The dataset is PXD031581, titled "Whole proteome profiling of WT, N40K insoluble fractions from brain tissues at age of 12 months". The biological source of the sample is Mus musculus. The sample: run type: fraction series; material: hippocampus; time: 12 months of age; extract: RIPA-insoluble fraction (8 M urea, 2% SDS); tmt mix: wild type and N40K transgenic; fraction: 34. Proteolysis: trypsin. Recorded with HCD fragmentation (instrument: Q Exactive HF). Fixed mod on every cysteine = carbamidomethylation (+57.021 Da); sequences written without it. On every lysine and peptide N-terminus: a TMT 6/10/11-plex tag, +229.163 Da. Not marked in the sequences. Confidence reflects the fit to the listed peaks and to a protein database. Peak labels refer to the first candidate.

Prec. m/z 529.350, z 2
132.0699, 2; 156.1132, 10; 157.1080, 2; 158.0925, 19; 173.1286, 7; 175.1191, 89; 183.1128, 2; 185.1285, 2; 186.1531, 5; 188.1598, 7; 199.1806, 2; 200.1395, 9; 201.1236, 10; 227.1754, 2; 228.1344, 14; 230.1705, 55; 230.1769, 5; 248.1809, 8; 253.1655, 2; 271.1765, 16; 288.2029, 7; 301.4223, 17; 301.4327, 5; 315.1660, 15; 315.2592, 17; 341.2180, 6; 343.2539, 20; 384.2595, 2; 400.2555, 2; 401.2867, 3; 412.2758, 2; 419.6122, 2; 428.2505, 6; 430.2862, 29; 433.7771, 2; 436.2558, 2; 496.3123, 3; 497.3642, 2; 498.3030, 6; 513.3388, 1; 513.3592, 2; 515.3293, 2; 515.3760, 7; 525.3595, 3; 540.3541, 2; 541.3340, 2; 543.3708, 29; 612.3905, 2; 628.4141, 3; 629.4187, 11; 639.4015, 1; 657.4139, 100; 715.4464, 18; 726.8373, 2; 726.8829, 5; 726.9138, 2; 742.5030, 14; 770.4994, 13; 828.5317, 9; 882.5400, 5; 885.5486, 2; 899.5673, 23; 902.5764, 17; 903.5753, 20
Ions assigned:
* 175.12 = y1 +R
* 288.20 = y2 +L
* 401.29 = y3 +I
* 515.33 = y4 +N
* 628.41 = y5 +L
* 715.45 = y6 +S
* 343.25 = b1 +L
* 430.29 = b2 +S
* 543.37 = b3 +L
* 657.41 = b4 +N
* 770.50 = b5 +I
* 157.11 = y1-H2O
* 158.09 = y1-NH3
* 271.18 = y2-NH3
* 384.26 = y3-NH3
* 498.30 = y4-NH3
* 412.28 = b2-H2O
* 525.36 = b3-H2O
* 639.40 = b4-H2O
* 315.26 = a1
* 515.38 = a3
* 629.42 = a4
* 742.50 = a5
* 173.13 = internal-SL-CO
* 183.11 = internal-SL-H2O
* 199.18 = internal-IL-CO
* 200.14 = internal-LN-CO
* 201.12 = internal-SL
* 227.18 = internal-IL
* 228.13 = internal-LN
* 315.17 = internal-SLN
* 341.22 = internal-LNI
* 428.25 = internal-SLNI
* 230.17 = intact tag
Plausible peptides: {"LSLNILR": "near certain"}
Monoisotopic mass: 1056.6858 Da
Matched intensity: 76%
Backbone bonds with an ion: 6 of 6
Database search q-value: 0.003
From protein: OTU domain-containing protein 7A (Otud7a, Q8R554)
Protein's organism: Mus musculus
Precursor neutral mass: 1056.685 Da
Stretches of unproven order: none